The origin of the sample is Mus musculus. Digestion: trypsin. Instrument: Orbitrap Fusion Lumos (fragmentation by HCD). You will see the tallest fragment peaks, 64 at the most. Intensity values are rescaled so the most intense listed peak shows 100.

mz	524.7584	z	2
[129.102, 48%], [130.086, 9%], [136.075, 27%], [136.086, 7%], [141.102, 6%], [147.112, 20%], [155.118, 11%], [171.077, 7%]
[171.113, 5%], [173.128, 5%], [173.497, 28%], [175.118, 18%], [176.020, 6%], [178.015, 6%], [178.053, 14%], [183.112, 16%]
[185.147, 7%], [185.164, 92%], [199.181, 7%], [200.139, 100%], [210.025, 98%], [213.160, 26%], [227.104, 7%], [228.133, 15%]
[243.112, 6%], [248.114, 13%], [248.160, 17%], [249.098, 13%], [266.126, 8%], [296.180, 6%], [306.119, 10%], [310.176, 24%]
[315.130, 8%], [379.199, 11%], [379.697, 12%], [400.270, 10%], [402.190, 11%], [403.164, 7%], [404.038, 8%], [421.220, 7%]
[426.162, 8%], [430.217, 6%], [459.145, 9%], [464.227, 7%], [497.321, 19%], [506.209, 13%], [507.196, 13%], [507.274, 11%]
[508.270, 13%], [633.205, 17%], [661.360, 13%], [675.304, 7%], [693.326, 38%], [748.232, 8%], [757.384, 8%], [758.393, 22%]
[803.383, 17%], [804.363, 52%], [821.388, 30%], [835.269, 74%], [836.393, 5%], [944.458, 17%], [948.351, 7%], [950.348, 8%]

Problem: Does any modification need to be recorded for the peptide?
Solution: No, there is none to report.

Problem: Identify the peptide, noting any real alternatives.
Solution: NIQGEQMTK
How sure: high

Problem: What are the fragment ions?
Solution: 129.102 y1-H2O, 130.086 y1-NH3, 147.112 y1, 200.139 a2, 228.133 b2, 248.160 y2, 315.130 int QGE, 379.199 y3, 402.190 y7-H2O(2+), 675.304 y6-H2O, 693.326 y6, 803.383 y7-H2O, 804.363 y7-NH3, 821.388 y7

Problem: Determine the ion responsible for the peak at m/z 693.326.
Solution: The ion y6 gives the peak at m/z 693.326; it corresponds to the last 6 residues (GEQMTK), charge 1+.

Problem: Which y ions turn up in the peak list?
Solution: y1, y2, y3, y6 and y7.